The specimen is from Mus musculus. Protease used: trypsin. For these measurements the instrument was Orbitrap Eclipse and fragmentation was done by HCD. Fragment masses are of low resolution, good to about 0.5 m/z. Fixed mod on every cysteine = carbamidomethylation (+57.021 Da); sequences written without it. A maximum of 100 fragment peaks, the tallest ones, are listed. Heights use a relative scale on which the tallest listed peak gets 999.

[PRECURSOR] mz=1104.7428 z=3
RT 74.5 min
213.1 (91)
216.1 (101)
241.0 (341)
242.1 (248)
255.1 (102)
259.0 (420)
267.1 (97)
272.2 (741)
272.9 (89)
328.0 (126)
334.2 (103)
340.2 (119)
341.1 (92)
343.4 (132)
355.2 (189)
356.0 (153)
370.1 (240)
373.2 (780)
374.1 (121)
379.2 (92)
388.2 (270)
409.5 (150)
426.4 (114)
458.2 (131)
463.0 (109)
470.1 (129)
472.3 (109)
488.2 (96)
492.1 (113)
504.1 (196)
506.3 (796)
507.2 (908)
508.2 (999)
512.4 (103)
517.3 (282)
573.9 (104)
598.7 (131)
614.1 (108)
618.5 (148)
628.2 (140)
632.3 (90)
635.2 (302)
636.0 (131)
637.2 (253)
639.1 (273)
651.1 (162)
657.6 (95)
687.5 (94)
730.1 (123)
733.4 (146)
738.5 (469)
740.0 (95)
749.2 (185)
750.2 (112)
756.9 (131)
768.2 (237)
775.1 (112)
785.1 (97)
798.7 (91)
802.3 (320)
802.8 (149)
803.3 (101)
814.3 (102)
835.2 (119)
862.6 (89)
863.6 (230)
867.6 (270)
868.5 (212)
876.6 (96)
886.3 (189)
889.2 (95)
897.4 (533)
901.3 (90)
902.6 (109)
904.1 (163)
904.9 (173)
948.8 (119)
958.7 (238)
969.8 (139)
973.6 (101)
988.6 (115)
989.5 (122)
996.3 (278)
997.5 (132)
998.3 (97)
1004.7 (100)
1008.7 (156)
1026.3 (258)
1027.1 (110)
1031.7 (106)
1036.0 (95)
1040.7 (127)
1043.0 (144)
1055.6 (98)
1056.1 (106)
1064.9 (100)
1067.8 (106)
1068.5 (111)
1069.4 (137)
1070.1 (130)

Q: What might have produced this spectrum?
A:
1. (-17.03)-QHCTEEEEEEEEEEEEEEEESFMTPR | firm

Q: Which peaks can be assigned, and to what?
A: [(272.2, "y2"), (373.2, "y3"), (374.1, "y3 M+1"), (639.1, "b5"), (738.5, "y6"), (768.2, "b6"), (897.4, "b7"), (996.3, "y8"), (1026.3, "b8")]

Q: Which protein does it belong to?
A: Serine/threonine-protein phosphatase 4 regulatory subunit 2 (Ppp4r2, Q0VGB7), residues 293 to 318.

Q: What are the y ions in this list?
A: y2, y3, y6 and y8.